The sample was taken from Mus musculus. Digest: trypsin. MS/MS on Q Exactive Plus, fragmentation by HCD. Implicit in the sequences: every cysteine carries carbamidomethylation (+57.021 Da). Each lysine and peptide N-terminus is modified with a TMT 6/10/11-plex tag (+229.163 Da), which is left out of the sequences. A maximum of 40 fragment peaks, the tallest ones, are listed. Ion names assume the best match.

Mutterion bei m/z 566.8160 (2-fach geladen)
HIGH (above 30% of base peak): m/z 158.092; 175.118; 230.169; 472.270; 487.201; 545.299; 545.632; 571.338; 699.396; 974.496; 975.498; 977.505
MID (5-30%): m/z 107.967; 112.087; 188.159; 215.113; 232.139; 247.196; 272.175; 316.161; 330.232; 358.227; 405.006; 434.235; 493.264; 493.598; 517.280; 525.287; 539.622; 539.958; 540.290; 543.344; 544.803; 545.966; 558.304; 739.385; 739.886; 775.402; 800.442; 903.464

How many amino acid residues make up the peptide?
8 amino acid residues.

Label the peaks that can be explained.
112.087,R-NH3 immonium
158.092,y_1-NH3
175.118,y_1
215.113,y_2-NH3
230.169,whole tag
232.139,y_2
316.161,y_3-NH3
330.232,a_1
358.227,b_1
434.235,y_4
472.270,b_2
543.344,a_3
558.304,parent-NH3²⁺
571.338,b_3
699.396,b_4
775.402,y_7
800.442,b_5

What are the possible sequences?
QNVQTTGR
Assignment confidence: confident

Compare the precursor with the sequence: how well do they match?
A theoretical m/z of 566.8172 puts the error at -2.2 ppm.

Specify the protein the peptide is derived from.
FMR1-interacting protein NUFIP1 (Nufip1, Q9QXX8), residues 397 to 404.

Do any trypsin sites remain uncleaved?
None present.